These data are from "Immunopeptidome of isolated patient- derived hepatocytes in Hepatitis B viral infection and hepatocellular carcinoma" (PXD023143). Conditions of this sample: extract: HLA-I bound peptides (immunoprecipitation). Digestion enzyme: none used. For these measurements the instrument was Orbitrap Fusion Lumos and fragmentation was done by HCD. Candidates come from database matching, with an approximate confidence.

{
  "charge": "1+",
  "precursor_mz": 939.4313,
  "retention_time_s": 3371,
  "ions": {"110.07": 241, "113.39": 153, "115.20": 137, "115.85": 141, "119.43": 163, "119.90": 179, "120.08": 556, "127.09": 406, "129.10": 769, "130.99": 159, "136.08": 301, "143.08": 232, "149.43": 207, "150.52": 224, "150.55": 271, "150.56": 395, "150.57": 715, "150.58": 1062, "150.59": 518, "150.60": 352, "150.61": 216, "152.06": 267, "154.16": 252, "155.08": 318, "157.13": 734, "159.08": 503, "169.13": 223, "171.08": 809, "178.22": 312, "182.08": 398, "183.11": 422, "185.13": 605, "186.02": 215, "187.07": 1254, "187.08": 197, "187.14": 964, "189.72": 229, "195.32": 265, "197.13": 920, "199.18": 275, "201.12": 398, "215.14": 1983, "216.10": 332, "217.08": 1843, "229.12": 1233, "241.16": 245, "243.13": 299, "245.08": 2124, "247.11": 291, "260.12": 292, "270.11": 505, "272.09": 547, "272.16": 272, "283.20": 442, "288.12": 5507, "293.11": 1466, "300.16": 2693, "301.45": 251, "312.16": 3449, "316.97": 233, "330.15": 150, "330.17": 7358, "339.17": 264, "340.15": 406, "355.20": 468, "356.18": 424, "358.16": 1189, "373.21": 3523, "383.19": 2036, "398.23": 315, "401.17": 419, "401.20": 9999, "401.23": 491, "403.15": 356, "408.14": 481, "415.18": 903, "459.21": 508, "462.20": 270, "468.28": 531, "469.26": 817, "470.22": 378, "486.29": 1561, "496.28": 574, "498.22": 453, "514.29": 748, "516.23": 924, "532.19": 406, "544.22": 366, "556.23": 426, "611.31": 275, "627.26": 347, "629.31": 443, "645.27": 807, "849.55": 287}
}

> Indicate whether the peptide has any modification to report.
No, none to report.

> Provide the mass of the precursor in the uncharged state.
938.424 Da, which is the difference m/z − 1.00728 multiplied by 1.

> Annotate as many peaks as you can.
[(182.08, "y1"), (215.14, "b2"), (330.17, "b3"), (401.20, "b4"), (514.29, "b5"), (629.31, "b6"), (293.11, "y2-H2O"), (408.14, "y3-H2O"), (383.19, "b4-H2O"), (496.28, "b5-H2O"), (611.31, "b6-H2O"), (187.14, "a2"), (373.21, "a4"), (486.29, "a5"), (270.11, "TDA-H2O internal"), (288.12, "TDA internal"), (300.16, "DAI internal"), (340.15, "IDE-H2O internal"), (358.16, "IDE internal"), (415.18, "DAID internal"), (136.08, "immonium Y")]

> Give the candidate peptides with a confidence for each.
LTDAIDEY [secure]

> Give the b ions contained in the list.
b2, b3, b4, b5 and b6.